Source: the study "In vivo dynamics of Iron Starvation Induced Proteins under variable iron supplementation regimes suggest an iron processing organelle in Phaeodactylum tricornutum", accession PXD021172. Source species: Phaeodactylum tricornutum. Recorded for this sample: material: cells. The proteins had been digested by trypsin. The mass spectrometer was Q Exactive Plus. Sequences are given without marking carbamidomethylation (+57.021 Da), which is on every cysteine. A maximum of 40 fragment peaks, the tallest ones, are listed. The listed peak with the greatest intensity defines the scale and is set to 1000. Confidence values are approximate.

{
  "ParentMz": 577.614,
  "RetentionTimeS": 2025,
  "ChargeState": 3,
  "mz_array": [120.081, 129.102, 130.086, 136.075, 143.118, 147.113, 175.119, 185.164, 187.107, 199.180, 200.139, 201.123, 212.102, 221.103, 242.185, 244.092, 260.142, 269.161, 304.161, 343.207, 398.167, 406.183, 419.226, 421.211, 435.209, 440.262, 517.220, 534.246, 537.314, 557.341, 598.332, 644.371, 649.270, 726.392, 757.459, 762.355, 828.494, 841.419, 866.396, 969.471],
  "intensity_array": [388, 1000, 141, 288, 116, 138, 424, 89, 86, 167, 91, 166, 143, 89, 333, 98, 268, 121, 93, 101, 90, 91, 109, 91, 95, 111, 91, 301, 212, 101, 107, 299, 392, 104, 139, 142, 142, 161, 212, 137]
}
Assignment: NLRDVQDQIDQACR
Reliability: near certain
Molecular formula: C68H115N25O26S; Calculated mass: 1729.8166 Da; Bonds covered: 8 of 13; Protein: Alanine racemase N-terminal domain-containing protein (PTTT1_LOCUS34005, A0A8J9T0F7); Position in protein: 14-27; Observed mass: 1729.820 Da; Order taken from the database: N1-V5, A12-C13
Peak labels:
ion	m/z
y1	175.119
a2	200.139
y3	406.183
b7^2	421.211
y4-17	517.220
y4	534.246
b5	598.332
y5	649.270
b6	726.392
y6	762.355
b7	841.419
b8	969.471
Another precursor seems to contribute: NPDALSITPAR (2+, m/z 577.81): b2 212.102, y3 343.207, b4 398.167, y5 557.341, y6 644.371, y7 757.459, y8 828.494